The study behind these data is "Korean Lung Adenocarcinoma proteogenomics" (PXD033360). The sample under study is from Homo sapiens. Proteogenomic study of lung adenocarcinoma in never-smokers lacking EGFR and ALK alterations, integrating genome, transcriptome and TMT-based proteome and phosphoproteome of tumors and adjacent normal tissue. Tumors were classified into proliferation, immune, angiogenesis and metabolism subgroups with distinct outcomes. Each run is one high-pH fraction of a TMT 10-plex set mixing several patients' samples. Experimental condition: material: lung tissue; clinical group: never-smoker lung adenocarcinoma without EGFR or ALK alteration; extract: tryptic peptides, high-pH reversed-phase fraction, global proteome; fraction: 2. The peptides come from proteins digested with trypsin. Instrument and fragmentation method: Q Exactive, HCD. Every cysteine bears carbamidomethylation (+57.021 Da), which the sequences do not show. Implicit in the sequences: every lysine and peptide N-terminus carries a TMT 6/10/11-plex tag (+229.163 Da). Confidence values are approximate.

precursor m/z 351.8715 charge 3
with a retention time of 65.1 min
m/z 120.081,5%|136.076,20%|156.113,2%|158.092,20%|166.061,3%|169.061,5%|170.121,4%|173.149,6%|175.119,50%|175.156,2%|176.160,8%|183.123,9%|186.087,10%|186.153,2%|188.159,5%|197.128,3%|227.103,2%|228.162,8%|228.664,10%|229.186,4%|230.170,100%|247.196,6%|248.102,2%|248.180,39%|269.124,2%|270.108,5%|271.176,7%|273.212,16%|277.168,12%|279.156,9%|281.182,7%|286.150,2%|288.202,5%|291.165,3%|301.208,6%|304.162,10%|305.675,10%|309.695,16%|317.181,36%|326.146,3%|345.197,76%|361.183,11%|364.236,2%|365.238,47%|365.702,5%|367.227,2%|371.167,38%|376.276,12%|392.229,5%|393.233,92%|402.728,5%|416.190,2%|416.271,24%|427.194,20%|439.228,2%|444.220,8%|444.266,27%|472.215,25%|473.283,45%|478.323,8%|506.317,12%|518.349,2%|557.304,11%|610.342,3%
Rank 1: DVHGQLR
Confidence: probable, 90%
PTMs: only the fixed ones | Precursor mass error: -0.3 ppm | Explained intensity: 39% | Backbone bonds with an ion: 5 of 6 | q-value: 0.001 | Precursor neutral mass: 1052.593 Da | Order not shown by the fragments: G4-Q5
Fragment matches: 175.12: y1 | 288.20: y2 | 473.28: y4 | 610.34: y5 | 305.68: y5^2+ | 345.20: b1 | 444.27: b2 | 291.17: b3^2+ | 158.09: y1-NH3 | 271.18: y2-NH3 | 416.27: a2 | 230.17: tag ion